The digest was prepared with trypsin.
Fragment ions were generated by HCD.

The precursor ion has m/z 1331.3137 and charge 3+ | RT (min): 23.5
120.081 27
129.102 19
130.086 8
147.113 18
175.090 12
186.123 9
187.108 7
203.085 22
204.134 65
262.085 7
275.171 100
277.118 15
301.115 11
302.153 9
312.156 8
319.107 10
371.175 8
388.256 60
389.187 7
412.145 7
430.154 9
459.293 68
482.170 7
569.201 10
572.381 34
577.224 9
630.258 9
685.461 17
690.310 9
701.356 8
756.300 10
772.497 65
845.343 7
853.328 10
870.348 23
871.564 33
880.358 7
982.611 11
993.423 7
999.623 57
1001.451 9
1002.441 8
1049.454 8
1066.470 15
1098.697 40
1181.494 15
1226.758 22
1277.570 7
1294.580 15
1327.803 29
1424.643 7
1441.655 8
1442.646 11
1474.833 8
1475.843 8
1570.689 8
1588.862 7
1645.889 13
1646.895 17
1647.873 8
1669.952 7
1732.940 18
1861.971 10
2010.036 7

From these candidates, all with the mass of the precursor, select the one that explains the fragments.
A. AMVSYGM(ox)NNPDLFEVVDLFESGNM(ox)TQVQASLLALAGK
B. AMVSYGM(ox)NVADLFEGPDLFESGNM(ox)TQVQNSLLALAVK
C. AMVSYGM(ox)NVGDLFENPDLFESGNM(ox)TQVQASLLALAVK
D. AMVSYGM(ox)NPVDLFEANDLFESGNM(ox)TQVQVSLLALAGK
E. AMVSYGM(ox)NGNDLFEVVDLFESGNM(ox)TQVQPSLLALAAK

Answer: D, AMVSYGM(ox)NPVDLFEANDLFESGNM(ox)TQVQVSLLALAGK.

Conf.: 99%
Identified fragments:
mz,ion
275.171,y3
459.293,y5
204.134,y2
772.497,y8
388.256,y4
999.623,y10
1098.697,y11
572.381,y6
871.564,y9
1327.803,y13
120.081,imm F
870.348,b8
1226.758,y12
203.085,b2
129.102,y1-H2O
147.113,y1
1732.940,y17
1646.895,y16 13C
685.461,y7
1181.494,b11
277.118,internal-FE
1294.580,b12
1066.470,b10
1645.889,y16
175.090,a2
1442.646,b13 13C
982.611,y10-NH3
301.115,internal-AND
319.107,internal-GM(ox)N
853.328,b8-NH3
756.300,b7
1861.971,y18
430.154,internal-EAND
186.123,y2-H2O
302.153,b3
1441.655,b13
1570.689,b14
1475.843,y14 13C
371.175,b4-H2O
130.086,y1-NH3
1474.833,y14
312.156,internal-PVD
1049.454,b10-NH3
701.356,internal-PVDLFE
1277.570,b12-NH3
389.187,b4
187.108,y2-NH3
262.085,internal-M(ox)N
482.170,internal-YGM(ox)N
1424.643,b13-NH3
1588.862,y15